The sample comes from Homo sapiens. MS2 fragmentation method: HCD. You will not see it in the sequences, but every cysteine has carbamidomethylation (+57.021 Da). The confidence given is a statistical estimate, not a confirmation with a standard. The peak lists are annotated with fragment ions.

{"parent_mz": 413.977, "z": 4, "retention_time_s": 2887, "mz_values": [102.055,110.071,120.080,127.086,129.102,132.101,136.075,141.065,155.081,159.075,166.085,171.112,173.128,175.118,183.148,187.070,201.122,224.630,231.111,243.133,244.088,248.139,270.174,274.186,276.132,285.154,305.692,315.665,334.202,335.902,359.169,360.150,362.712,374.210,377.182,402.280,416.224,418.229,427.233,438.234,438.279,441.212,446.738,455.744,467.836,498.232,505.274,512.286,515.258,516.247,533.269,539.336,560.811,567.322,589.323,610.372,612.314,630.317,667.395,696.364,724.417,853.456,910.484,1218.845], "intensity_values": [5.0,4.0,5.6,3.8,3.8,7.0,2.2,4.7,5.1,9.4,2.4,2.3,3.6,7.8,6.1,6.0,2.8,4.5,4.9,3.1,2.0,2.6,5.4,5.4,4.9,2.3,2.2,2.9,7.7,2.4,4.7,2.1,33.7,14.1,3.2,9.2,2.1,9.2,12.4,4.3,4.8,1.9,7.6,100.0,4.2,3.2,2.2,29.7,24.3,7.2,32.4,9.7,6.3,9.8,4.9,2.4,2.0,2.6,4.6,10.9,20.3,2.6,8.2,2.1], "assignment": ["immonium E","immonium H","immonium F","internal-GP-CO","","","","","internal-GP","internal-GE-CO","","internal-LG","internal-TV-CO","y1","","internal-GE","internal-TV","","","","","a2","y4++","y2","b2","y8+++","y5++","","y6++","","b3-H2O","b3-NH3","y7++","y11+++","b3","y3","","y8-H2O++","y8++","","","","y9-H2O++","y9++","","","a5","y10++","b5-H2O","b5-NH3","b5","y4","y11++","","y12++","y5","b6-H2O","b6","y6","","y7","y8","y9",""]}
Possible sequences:
1) QFTVGPLGEGGAHKVR (firm)
Calculated monoisotopic mass: 1651.8794 Da; Share of listed intensity explained: 83%; Bonds covered: 14 of 15; Observed mass: 1651.879 Da